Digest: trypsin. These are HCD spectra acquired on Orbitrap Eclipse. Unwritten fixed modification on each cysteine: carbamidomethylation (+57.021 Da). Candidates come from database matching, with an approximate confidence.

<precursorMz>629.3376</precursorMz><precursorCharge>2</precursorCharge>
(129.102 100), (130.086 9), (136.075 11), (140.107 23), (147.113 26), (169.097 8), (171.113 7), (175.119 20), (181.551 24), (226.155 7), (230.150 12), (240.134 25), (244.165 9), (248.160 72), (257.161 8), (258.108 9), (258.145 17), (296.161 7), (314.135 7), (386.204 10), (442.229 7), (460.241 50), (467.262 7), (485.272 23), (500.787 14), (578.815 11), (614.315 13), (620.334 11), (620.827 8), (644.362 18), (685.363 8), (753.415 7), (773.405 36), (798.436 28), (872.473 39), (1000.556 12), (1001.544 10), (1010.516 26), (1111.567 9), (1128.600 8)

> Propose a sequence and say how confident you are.
AGEKVEK(prop)PDTK
P(correct): 0.90
Other candidates: n/a

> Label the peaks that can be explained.
147.113 [y1+], 248.160 [y2+], 460.241 [y4+], 644.362 [y5+], 773.405 [y6+], 872.473 [y7+], 500.787 [y8++], 258.108 [b3+], 386.204 [b4+], 485.272 [b5+], 614.315 [b6+], 798.436 [b7+], 1010.516 [b9+], 1111.567 [b10+], 129.102 [y1-H2O+], 130.086 [y1-NH3+], 230.150 [y2-H2O+], 442.229 [y4-H2O+], 467.262 [b5-H2O+], 620.334 [parent-H2O++], 620.827 [parent-NH3++], 240.134 [int EK-H2O], 258.145 [int EK], 314.135 [int PDT]

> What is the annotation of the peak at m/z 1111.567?
The signal at m/z 1111.567 corresponds to b10+, namely the first 10 residues (AGEKVEKPDT), charge 1+.

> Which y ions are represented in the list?
y1, y2, y4, y5, y6, y7 and y8.

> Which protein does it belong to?
Large ribosomal subunit protein eL6 (RPL6, Q02878, Homo sapiens), residues 2 to 12.

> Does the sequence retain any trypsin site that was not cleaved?
1; cleavage was missed after K4.